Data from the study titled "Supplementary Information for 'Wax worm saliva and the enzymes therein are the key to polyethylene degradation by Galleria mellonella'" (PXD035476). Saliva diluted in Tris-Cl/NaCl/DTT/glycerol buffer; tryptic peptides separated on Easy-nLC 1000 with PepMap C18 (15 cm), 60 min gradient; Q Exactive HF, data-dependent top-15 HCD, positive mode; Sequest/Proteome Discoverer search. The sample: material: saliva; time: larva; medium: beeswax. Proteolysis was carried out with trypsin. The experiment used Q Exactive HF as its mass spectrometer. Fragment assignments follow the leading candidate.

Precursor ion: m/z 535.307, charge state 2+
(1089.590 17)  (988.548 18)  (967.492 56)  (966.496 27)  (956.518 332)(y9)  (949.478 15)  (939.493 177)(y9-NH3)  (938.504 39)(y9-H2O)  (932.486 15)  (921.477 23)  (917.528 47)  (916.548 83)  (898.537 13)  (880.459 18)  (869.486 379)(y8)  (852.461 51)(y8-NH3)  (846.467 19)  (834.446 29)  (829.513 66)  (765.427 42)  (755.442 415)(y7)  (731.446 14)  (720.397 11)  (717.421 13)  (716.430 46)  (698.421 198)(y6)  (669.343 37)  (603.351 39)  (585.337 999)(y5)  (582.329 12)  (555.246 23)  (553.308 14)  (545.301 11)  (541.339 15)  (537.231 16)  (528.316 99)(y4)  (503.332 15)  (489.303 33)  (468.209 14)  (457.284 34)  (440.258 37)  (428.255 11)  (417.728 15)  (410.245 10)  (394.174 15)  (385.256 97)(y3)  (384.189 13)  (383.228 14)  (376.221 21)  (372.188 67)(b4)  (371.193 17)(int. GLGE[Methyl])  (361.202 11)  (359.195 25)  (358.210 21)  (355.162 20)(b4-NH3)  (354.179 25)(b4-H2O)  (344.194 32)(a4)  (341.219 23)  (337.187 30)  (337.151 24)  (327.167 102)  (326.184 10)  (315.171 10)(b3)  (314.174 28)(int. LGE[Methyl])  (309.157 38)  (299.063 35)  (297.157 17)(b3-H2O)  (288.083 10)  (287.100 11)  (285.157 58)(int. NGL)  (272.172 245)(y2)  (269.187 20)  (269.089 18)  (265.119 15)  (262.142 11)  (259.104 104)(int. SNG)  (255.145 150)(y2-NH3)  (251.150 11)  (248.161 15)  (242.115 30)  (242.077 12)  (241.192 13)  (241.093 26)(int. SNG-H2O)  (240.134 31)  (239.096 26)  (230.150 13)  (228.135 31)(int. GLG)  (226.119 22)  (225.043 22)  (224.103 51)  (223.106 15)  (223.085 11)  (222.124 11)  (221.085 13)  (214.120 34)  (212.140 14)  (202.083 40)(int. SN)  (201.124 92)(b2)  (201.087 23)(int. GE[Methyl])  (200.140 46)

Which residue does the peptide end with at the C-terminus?
That is arginine (R).

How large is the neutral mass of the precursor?
1068.599 Da, from (m/z − 1.00728) × 2.

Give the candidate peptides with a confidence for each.
LSNGLGE[Methyl]IPR - 90%

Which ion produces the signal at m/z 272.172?
The annotation at m/z 272.172 is y2, which stands for the last 2 residues (PR), charge 1+.

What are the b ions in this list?
b2, b3 and b4.